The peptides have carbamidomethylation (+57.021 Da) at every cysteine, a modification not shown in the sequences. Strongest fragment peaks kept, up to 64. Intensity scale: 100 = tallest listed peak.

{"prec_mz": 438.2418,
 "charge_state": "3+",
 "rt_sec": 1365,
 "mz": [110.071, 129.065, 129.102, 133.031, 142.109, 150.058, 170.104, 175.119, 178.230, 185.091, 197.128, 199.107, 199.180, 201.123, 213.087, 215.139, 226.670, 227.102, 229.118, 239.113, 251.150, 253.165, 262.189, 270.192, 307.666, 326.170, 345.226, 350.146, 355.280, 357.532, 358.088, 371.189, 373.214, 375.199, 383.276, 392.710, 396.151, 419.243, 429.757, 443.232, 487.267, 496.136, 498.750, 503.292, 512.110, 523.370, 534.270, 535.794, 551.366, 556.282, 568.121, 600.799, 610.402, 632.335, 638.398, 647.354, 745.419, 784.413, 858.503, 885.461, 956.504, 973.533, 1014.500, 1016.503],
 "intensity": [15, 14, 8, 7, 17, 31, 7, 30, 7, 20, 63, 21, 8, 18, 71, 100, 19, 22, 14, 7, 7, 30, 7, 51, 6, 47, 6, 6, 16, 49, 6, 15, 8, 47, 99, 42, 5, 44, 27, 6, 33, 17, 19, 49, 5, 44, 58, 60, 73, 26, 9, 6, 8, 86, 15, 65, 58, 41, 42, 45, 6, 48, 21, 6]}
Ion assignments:
175.119,y1 +R
375.199,y3 +GE[Methyl]
503.292,y4 +K
632.335,y5 +E
745.419,y6 +L
373.214,y6²⁺
858.503,y7 +L
429.757,y7²⁺
973.533,y8 +D
487.267,y8²⁺
535.794,y9²⁺ +P
357.532,y9³⁺
307.666,y5-H2O²⁺
956.504,y8-NH3
215.139,a2
326.170,int(IPD)
Peptide: EIPDLLEKGE[Methyl]R
Probability correct: 85%
Modified residues: methylation on E10
Monoisotopic mass: 1311.7034 Da
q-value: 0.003
Observed mass: 1311.704 Da
Order not fixed by the main ion series: E1-I2, G9-E10

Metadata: The origin of the sample is Homo sapiens. Experimental condition: material: ErbB2 immunoprecipitate, gel band. The proteins were cleaved with trypsin. Instrument: Orbitrap Fusion; fragmentation: HCD.